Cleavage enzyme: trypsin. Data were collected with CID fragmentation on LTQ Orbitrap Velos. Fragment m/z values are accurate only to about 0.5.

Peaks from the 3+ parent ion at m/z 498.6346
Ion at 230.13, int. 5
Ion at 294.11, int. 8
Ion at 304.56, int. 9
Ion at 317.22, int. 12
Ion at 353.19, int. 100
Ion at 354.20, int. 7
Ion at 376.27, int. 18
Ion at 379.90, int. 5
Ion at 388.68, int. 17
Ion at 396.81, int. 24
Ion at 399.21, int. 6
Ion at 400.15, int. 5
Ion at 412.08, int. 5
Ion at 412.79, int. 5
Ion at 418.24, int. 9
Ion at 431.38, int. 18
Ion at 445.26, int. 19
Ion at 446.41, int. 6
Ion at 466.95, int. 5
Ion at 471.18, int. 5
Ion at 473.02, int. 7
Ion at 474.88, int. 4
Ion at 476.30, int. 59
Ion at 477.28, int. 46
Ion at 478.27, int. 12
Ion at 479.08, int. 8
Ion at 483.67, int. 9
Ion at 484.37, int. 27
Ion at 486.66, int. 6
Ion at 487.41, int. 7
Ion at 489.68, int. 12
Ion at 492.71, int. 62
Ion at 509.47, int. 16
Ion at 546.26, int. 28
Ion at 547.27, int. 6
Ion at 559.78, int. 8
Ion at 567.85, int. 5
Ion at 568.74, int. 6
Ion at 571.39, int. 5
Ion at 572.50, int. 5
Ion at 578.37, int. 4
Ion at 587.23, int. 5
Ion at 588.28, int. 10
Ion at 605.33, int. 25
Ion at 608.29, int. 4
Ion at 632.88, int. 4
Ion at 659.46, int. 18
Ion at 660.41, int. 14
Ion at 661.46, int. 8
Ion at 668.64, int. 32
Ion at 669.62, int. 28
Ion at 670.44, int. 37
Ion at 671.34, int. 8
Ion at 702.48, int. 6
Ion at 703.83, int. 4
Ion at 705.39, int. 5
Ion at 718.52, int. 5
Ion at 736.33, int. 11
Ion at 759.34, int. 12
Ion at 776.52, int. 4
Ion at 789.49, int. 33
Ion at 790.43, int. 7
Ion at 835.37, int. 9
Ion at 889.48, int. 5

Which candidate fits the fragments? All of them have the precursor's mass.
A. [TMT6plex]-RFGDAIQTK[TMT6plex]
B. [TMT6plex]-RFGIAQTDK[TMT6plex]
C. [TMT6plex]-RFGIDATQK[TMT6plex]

Answer: A

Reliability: secure
Matched peaks: {"b4++": 353.19, "prec-H2O+++": 492.71, "y5": 789.49, "y3": 605.33, "b6++": 445.26, "y1": 376.27, "b5++": 388.68, "b7++": 509.47, "y3-NH3": 588.28, "b8++": 559.78, "y5 M+1": 790.43, "b6": 889.48, "y4": 718.52, "b4": 705.39, "b5": 776.52}